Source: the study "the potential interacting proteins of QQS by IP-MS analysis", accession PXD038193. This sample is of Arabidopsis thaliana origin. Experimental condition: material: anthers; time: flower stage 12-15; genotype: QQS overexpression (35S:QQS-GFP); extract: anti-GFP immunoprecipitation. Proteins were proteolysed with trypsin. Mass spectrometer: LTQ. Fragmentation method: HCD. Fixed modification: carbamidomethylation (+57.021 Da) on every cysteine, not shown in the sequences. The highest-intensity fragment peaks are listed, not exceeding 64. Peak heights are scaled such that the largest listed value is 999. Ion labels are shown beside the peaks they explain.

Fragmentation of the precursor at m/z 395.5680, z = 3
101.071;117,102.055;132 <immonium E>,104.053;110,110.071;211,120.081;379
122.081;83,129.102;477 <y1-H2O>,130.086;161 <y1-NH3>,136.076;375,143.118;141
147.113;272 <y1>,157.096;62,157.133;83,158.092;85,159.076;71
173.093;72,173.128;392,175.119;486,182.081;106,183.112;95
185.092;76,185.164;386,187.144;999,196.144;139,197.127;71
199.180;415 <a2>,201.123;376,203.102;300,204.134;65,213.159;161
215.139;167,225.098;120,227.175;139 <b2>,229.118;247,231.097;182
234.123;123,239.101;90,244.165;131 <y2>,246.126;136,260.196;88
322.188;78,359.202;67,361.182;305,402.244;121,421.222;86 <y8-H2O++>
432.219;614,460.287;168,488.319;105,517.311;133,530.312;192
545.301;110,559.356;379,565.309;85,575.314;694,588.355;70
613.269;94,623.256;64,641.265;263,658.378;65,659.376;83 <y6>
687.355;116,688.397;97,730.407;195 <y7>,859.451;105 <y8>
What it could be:
#1 LLVEAESAKPK - 0.90
Modifications: none
Chemical formula: C53H93N13O17
Error: +0.8 ppm
Bonds covered: 6 of 10
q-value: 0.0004
Observed mass: 1183.682 Da
Order taken from the database: E6-K9